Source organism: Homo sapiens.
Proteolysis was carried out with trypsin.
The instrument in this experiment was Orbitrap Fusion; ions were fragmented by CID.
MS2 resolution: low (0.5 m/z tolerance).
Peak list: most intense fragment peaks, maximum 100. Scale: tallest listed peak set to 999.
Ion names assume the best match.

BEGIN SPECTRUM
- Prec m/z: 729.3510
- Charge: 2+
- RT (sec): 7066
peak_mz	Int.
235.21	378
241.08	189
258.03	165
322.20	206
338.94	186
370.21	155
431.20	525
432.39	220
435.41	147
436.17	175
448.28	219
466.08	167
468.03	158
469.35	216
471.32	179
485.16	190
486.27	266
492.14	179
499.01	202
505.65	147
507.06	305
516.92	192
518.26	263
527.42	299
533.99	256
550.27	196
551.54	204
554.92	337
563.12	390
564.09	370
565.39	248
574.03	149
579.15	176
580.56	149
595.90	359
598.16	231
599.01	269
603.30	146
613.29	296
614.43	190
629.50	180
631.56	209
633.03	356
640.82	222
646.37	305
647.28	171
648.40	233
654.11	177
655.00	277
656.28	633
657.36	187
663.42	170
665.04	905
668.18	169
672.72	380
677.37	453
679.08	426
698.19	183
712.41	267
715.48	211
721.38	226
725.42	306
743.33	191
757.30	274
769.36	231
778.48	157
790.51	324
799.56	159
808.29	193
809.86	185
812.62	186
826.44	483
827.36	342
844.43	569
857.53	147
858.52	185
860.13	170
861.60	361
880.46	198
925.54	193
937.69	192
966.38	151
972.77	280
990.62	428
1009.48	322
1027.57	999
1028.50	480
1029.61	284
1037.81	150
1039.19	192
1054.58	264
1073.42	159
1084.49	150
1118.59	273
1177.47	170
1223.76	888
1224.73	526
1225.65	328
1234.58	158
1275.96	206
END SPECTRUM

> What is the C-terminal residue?
D = aspartate.

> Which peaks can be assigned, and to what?
y2 235.21; y4 431.20; a5 471.32; b10²⁺ 563.12; b6 646.37; b6 13C 647.28; y7 812.62; b8 880.46; b9 1027.57; b9 13C 1028.50; b11 1223.76; b11 13C 1224.73

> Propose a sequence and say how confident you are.
KDPSAFFSFPVTD, very strong, 98%

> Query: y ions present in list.
y2, y4 and y7.

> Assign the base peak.
That peak, m/z 1027.57, is b9: the first 9 residues (KDPSAFFSF), charge 1+.